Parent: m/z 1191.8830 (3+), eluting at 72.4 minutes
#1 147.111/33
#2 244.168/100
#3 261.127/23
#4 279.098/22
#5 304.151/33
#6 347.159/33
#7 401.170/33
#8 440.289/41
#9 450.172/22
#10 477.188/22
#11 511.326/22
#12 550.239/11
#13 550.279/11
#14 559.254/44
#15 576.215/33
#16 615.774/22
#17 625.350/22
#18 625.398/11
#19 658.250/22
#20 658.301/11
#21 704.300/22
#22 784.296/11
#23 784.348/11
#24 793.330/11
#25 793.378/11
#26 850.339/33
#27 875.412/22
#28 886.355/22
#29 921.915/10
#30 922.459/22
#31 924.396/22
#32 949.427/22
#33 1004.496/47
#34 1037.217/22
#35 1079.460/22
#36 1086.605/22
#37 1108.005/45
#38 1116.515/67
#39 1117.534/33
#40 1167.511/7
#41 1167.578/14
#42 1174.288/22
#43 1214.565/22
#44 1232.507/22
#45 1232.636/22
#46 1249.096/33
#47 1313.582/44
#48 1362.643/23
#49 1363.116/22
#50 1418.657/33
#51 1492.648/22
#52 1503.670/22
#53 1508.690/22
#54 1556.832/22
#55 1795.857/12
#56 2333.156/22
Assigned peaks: y1 +K (147.11), y2 +P (244.17), y4 +PV (440.29), y5 +A (511.33), y9 (1004.50), y11 +EV (1232.64), y20++ (1116.52), y24++ (1362.64), b4 (401.17), b9 (949.43), y20-NH3++ (1108.01), b7-H2O (704.30)
Best match: DLGDGTYQVEYTPYEEGTHSVEVTYDNAPVPK
ID confidence: high, 90%
Also possible: none found
Mods: none | Formula: C158H229N37O58 | Error: +4.6 ppm | Intensity explained: 33% | Precursor neutral mass: 3572.627 Da | Order not shown by the fragments: D1-D4, G5-Q8, E10-T12, P13-V21, E22-V23, T24-N27, P29-V30

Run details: Species sampled: Cyprinus carpio. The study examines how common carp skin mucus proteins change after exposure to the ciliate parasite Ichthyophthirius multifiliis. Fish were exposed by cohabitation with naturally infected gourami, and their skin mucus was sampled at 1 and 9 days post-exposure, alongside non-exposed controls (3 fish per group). Recorded for this sample: material: skin mucus; treatment: non-exposed control; group: non-exposed control. Protease: trypsin. The instrument in this experiment was TripleTOF 5600.